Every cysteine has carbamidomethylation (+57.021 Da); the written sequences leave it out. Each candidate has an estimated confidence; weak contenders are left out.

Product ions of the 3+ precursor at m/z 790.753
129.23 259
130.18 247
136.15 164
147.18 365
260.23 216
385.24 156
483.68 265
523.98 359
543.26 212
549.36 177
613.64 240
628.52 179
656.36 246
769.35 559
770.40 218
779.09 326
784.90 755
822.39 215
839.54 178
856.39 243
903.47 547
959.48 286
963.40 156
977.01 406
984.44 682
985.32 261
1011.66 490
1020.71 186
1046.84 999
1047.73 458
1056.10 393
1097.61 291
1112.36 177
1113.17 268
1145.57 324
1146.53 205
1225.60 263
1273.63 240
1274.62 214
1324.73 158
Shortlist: {"RQEELLSQIQVSHQEFSALK": "secure, 99%"}
Mods: none; Formula: C103H168N30O34; Calculated mass: 2369.2339 Da; Explained intensity: 74%; Backbone bonds with an ion: 15 of 19; From protein: Programmed cell death 6-interacting protein (pdcd6ip, A0A8M2B6D5); Position in protein: 623-642; Protein's organism: Danio rerio; Neutral mass: 2369.237 Da; Order not shown by the fragments: R1-E4, Q14-E15
Peak labels:
- 147.18: y1
- 260.23: y2
- 385.24: b6 2+
- 523.98: y9 2+
- 543.26: b4
- 549.36: b9 2+
- 613.64: b10 2+
- 628.52: y11-H2O 2+
- 656.36: b5
- 769.35: b6
- 770.40: b6 isotope
- 784.90: prec-H2O 3+
- 822.39: y7
- 856.39: b7
- 903.47: b15 2+
- 959.48: y8
- 977.01: b16 2+
- 984.44: b8
- 985.32: b8 isotope
- 1011.66: b17-H2O 2+
- 1020.71: b17 2+
- 1056.10: b18 2+
- 1097.61: b9
- 1112.36: b19 2+
- 1145.57: y10
- 1146.53: y10 isotope
- 1225.60: b10
- 1273.63: y11
- 1274.62: y11 isotope
- 1324.73: b11

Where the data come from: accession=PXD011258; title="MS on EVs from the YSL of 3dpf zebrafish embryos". The sample is from Danio rerio. Conditions of this sample: material: extracellular vesicles. Digestion protease: trypsin. How were the spectra acquired? On LTQ Orbitrap, using HCD. Fragment m/z values are accurate only to about 0.5.